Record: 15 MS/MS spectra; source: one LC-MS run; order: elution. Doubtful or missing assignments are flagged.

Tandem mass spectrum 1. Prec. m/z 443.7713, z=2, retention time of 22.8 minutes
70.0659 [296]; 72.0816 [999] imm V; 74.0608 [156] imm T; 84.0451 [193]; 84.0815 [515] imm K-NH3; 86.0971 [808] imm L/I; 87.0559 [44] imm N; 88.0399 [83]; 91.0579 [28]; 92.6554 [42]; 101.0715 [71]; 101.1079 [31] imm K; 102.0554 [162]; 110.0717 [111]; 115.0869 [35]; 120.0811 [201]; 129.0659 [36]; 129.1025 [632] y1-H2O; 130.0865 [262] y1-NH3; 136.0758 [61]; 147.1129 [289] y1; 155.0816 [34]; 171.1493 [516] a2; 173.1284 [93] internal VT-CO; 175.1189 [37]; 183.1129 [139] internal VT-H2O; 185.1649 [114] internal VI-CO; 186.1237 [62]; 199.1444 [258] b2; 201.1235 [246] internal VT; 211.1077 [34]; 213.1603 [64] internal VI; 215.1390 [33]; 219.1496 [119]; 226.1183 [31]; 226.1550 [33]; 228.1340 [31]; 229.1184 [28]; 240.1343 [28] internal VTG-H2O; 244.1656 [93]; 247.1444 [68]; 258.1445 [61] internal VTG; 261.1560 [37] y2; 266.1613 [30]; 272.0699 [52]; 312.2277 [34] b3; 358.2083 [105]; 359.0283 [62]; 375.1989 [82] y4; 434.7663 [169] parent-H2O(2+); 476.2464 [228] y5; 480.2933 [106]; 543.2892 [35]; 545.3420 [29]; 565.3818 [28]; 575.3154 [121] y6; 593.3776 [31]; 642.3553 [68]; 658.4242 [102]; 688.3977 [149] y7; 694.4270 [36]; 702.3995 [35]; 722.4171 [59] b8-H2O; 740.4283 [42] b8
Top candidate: VVIVTGGNK
Confidence: confident
Modifications: none
Chemical formula: C39H71N11O12
Theoretical neutral mass: 885.5284 Da
Explained intensity: 70%
Backbone bonds with an ion: 6 of 8
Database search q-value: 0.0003
Measured neutral mass: 885.528 Da

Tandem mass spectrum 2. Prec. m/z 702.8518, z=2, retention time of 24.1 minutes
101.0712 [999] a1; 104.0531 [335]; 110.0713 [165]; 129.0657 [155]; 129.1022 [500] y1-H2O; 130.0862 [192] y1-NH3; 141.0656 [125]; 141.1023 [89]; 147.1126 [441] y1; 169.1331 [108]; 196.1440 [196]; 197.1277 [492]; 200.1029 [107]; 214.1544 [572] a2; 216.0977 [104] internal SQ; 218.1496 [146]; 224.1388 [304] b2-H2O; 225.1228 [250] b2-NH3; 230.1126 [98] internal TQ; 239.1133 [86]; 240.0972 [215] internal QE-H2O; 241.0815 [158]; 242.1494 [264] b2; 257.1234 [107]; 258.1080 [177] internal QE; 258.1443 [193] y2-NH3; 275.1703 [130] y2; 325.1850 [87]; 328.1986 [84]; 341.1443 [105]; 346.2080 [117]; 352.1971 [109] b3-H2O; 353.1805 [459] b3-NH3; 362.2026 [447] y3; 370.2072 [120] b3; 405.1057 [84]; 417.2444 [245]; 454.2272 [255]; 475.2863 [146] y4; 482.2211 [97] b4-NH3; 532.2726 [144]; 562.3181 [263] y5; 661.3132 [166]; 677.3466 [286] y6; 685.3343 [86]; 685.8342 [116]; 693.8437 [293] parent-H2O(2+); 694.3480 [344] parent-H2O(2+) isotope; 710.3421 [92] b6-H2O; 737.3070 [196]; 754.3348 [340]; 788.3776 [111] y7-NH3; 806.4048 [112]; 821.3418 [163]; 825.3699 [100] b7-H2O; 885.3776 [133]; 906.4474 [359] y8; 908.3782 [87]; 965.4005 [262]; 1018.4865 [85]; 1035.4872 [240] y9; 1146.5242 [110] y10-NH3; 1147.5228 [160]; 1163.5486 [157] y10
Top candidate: QLQETQDSLSQK
Confidence: confident
Modifications: none
Chemical formula: C57H97N17O24
Theoretical neutral mass: 1403.6892 Da
Explained intensity: 61%
Backbone bonds with an ion: 9 of 11
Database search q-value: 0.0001
Protein: Golgin B1 (golgb1, A0A671VXN4)
Measured neutral mass: 1403.689 Da

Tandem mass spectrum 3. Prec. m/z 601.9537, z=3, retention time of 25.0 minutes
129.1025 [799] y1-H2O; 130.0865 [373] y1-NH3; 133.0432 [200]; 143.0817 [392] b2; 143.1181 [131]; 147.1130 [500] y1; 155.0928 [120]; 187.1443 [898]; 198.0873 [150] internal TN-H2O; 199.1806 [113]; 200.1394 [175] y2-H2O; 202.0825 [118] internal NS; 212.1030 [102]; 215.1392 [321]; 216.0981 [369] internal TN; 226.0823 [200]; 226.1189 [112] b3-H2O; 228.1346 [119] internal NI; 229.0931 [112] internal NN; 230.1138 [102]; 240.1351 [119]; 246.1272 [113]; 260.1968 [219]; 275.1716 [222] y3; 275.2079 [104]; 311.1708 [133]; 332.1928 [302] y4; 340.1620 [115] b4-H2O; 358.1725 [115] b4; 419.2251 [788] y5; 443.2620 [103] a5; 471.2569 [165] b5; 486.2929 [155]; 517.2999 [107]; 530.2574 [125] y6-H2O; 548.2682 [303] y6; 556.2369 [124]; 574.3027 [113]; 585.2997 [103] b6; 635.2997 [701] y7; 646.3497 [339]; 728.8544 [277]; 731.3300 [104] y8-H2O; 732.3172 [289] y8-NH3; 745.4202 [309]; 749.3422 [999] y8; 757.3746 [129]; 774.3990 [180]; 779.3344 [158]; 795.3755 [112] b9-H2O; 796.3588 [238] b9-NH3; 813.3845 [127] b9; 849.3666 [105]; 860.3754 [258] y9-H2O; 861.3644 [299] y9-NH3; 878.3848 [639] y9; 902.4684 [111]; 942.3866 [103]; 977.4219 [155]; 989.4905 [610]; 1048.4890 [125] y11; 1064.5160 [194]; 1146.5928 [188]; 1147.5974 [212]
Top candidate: AATNINNGGLENSESGGAK
Confidence: confident
Modifications: none
Chemical formula: C71H118N24O31
Theoretical neutral mass: 1802.8395 Da
Explained intensity: 59%
Backbone bonds with an ion: 14 of 18
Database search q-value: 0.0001
Protein: Amine oxidase (LOC115589981, A0A671U7Z9)
Measured neutral mass: 1802.839 Da

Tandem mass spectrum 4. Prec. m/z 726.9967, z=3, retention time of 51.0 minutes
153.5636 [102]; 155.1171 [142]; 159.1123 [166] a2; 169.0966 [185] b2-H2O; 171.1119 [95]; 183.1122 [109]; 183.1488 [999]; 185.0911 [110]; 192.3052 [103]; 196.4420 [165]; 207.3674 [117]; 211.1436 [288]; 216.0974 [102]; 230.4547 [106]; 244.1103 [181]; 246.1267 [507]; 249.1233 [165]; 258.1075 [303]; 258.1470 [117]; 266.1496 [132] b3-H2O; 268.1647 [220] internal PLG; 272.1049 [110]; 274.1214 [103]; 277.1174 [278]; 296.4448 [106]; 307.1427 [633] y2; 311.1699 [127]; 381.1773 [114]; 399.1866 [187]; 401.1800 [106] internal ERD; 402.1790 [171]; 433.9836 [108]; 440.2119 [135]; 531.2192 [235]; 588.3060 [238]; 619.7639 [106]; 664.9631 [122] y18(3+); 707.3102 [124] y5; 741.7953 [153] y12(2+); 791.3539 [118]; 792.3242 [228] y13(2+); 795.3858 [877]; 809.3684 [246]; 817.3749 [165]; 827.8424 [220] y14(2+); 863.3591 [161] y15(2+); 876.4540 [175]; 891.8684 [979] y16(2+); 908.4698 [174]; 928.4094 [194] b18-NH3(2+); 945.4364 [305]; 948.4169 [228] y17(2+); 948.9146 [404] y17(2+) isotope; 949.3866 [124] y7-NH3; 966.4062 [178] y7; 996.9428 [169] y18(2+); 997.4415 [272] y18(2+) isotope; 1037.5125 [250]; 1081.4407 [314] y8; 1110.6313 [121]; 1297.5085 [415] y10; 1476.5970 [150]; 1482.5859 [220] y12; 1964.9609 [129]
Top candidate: VSPLGAATNASEDQMERDC(+57.02)K
Confidence: confident
Modifications: carbamidomethylation on C19
Chemical formula: C86H143N27O35S2
Theoretical neutral mass: 2177.9681 Da
Explained intensity: 41%
Backbone bonds with an ion: 12 of 19
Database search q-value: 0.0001
Protein: Aminopeptidase like 1 (NPEPL1, A0A671YI76)
Measured neutral mass: 2177.968 Da

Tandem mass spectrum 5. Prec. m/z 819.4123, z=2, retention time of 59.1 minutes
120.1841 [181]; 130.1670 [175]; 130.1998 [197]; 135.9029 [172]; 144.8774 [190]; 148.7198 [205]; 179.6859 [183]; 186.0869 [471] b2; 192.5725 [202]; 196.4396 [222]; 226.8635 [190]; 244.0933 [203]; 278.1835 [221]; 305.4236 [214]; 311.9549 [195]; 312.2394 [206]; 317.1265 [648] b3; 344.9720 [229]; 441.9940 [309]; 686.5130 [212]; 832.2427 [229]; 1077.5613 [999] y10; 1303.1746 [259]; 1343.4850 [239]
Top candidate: GQMLMPNIGYGSNKK
Confidence: tentative
Measured neutral mass: 1636.810 Da

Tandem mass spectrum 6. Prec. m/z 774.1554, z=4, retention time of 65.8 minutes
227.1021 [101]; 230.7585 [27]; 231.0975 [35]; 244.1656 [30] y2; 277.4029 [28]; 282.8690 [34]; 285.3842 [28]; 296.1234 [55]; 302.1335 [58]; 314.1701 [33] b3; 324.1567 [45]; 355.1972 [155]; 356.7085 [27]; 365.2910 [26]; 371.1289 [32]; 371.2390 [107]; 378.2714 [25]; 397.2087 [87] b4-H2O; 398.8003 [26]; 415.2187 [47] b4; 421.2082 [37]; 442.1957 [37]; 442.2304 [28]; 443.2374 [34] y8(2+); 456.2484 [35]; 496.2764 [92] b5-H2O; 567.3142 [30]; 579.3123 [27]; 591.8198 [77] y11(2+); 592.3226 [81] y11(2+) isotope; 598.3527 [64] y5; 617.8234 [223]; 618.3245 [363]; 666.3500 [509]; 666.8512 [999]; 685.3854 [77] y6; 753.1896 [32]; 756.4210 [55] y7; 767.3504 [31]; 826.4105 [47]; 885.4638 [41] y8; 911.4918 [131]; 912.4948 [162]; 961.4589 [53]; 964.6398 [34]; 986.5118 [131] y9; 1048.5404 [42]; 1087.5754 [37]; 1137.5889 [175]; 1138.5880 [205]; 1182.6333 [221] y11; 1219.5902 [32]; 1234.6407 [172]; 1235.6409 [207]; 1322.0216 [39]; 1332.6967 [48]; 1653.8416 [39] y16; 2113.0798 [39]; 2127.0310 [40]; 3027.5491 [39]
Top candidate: LAETVLATEASPEKPAATMPVTEASPEKPK
Confidence: fairly confident
Modifications: none
Chemical formula: C135H225N33O47S
Theoretical neutral mass: 3092.5951 Da
Explained intensity: 19%
Backbone bonds with an ion: 10 of 29
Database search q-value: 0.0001
Protein: 2',3'-cyclic-nucleotide 3'-phosphodiesterase (cnp, A0A671XM69)
Measured neutral mass: 3092.592 Da
Looks chimeric with: DTPPPEPQLSDVPR (2+), giving y3 371.2390, y8 911.4918, y10 1137.5889, y11 1234.6407

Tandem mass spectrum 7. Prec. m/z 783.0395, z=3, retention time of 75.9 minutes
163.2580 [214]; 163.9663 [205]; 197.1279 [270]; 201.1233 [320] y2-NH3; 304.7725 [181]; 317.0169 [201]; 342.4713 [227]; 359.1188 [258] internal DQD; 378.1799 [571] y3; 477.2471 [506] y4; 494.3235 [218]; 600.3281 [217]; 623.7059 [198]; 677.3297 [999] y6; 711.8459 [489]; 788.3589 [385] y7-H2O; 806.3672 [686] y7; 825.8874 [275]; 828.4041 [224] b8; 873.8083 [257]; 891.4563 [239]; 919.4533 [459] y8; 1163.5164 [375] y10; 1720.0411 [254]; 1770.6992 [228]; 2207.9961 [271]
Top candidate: IKSPDEASIDQDELEAEVC(+57.02)AK
Confidence: fairly confident
Modifications: carbamidomethylation on C19
Chemical formula: C97H159N25O40S
Theoretical neutral mass: 2346.0897 Da
Explained intensity: 55%
Backbone bonds with an ion: 7 of 20
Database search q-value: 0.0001
Protein: Alpha-2-macroglobulin bait region domain-containing protein (LOC115568978, A0A671UBV1)
Measured neutral mass: 2346.097 Da

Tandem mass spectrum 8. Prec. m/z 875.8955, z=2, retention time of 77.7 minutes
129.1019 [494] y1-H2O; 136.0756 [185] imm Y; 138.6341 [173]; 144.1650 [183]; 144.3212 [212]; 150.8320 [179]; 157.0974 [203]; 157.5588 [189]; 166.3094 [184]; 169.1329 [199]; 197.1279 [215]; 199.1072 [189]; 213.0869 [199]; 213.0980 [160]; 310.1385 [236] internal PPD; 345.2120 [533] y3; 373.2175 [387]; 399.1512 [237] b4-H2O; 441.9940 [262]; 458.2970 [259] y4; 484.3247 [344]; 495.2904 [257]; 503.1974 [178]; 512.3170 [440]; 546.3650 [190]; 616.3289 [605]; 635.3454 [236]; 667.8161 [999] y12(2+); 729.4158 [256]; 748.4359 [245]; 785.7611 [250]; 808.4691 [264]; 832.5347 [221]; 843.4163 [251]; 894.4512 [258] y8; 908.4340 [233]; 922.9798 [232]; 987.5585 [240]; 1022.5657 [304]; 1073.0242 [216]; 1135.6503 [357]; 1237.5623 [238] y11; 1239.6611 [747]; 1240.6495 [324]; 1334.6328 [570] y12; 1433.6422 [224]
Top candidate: EGETPPDMSAYDLPTK
Confidence: fairly confident
Modifications: none
Chemical formula: C75H115N17O29S
Theoretical neutral mass: 1749.7767 Da
Explained intensity: 30%
Backbone bonds with an ion: 5 of 15
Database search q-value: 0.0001
Protein: Inter-alpha-trypsin inhibitor heavy chain 3b, tandem duplicate 2 (itih3b.2, A0A671YDN4)
Measured neutral mass: 1749.776 Da
Looks chimeric with: KGVNLPGAAVDLPAVSDK (2+), giving b5 512.3170, y6 616.3289, y7 729.4158, b9 808.4691, b11 1022.5657, b12 1135.6503, y13 1239.6611

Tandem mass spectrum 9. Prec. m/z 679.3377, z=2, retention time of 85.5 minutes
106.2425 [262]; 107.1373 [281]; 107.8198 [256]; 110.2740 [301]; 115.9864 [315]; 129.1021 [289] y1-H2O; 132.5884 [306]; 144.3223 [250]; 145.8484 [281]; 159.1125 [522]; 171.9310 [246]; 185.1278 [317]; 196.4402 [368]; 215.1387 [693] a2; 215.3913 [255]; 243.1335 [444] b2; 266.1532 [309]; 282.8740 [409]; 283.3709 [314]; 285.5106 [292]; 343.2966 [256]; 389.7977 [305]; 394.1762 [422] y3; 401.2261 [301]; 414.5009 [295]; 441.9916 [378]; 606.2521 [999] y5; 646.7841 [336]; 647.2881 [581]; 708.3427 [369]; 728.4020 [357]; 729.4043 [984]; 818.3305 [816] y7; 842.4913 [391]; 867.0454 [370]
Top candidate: ELLALPDPDC(+57.02)SK
Confidence: fairly confident
Modifications: carbamidomethylation on C10
Chemical formula: C58H96N14O21S
Theoretical neutral mass: 1356.6595 Da
Explained intensity: 26%
Backbone bonds with an ion: 4 of 11
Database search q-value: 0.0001
Protein: 6-phosphogluconolactonase (PGLS, A0A671XR35)
Measured neutral mass: 1356.661 Da

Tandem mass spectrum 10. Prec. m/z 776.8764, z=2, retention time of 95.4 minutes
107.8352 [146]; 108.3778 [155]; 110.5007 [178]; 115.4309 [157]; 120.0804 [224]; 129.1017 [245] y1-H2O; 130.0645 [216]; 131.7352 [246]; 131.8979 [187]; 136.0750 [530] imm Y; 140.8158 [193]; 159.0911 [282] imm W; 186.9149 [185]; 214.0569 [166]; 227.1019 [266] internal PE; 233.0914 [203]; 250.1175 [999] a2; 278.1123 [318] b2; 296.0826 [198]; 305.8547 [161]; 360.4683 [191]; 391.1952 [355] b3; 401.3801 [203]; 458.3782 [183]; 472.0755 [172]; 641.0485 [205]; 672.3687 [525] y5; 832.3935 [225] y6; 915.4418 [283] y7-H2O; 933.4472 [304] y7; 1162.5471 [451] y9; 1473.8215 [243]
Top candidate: NYLTQTC(+57.02)PEWLK
Confidence: fairly confident
Modifications: carbamidomethylation on C7
Chemical formula: C70H105N17O21S
Theoretical neutral mass: 1551.7392 Da
Explained intensity: 56%
Backbone bonds with an ion: 5 of 11
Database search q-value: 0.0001
Measured neutral mass: 1551.738 Da

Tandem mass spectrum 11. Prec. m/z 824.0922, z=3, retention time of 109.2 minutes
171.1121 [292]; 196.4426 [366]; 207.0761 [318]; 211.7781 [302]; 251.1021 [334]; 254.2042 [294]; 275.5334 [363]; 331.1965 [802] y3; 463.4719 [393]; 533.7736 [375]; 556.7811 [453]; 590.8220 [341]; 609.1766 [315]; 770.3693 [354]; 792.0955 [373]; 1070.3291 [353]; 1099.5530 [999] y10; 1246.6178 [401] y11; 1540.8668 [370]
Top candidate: C(+57.02)KTEAHTGLLLFPTNEVLDPSK
Confidence: tentative
Measured neutral mass: 2469.255 Da

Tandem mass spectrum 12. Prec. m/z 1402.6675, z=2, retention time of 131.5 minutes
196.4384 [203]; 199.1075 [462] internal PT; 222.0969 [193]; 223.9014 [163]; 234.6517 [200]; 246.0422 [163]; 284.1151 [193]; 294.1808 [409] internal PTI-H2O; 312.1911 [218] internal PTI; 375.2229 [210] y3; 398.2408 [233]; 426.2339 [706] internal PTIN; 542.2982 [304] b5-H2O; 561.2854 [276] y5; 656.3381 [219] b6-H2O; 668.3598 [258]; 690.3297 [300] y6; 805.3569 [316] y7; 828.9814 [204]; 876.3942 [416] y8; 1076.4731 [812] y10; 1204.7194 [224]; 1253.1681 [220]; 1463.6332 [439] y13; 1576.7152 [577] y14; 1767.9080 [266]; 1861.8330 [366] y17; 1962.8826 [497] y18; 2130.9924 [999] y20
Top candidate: TFPTINPATGEVIC(+57.02)QVAEADEADVEK
Confidence: fairly confident
Modifications: carbamidomethylation on C14
Chemical formula: C120H190N30O45S
Theoretical neutral mass: 2803.3222 Da
Explained intensity: 75%
Backbone bonds with an ion: 11 of 25
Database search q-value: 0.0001
Measured neutral mass: 2803.320 Da

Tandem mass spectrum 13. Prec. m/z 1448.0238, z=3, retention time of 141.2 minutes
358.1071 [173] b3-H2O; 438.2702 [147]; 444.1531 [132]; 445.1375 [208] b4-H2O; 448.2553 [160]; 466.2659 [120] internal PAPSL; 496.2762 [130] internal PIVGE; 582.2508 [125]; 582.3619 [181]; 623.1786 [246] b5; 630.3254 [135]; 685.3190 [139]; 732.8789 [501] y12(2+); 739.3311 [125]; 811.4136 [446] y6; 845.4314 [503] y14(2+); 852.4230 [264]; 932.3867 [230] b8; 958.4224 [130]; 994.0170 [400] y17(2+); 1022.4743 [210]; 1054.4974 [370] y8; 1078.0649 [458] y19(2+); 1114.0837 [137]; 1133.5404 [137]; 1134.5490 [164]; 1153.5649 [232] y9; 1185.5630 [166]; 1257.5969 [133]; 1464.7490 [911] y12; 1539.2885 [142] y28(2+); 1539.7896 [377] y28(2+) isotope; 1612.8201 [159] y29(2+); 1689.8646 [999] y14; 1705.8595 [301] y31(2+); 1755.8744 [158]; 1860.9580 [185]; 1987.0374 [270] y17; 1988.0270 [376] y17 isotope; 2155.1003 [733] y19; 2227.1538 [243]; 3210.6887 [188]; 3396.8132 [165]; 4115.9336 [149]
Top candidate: EMDSC(+57.02)PIVGEFPAQNDVNLAPAPSLPQPTLVQDMTEFKR
Confidence: fairly confident
Modifications: carbamidomethylation on C5
Chemical formula: C189H297N49O62S3
Theoretical neutral mass: 4341.0756 Da
Explained intensity: 70%
Backbone bonds with an ion: 11 of 38
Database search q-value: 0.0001
Protein: Insulin-degrading enzyme (IDE, A0A671UB15)
Measured neutral mass: 4341.050 Da

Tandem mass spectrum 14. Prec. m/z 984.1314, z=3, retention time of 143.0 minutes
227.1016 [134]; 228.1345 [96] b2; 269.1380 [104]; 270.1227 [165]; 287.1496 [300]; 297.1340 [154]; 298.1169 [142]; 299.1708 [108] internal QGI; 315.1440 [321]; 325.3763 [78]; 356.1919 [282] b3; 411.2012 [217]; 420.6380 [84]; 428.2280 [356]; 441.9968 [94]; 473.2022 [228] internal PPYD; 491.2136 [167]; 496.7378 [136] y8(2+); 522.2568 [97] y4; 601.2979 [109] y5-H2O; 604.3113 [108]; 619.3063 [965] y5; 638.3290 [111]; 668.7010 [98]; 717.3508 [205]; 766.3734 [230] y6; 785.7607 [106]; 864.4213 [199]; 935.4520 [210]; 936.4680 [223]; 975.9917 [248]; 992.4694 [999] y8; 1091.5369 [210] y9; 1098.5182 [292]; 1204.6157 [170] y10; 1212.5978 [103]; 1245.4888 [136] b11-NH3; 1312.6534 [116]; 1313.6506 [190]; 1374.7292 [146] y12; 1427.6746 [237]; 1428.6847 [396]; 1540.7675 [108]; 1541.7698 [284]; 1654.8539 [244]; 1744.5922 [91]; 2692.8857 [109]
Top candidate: NIQVDESNC(+57.02)MAWQGIIVPEFPPYDK
Confidence: fairly confident
Modifications: carbamidomethylation on C9
Chemical formula: C132H196N32O41S2
Theoretical neutral mass: 2949.3677 Da
Explained intensity: 39%
Backbone bonds with an ion: 9 of 24
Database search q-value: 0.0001
Protein: E2 ubiquitin-conjugating enzyme (ube2l3a, A0A671TQB6)
Measured neutral mass: 2949.372 Da

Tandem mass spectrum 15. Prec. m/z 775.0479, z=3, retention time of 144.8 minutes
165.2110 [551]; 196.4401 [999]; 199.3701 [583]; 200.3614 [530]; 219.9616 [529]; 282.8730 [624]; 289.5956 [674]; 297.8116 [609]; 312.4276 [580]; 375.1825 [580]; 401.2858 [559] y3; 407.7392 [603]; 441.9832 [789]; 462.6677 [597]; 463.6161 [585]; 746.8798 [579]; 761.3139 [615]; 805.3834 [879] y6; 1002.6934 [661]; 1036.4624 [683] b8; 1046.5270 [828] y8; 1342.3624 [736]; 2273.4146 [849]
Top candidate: ILQMEEEYIQQIC(+57.02)EDIIR
Confidence: tentative
Measured neutral mass: 2322.122 Da

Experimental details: The sample under study is from Sparus aurata. Conditions of this sample: material: skin mucus; treatment: hypoxia. Protein digestion was performed with trypsin. The mass spectrometer was Q Exactive.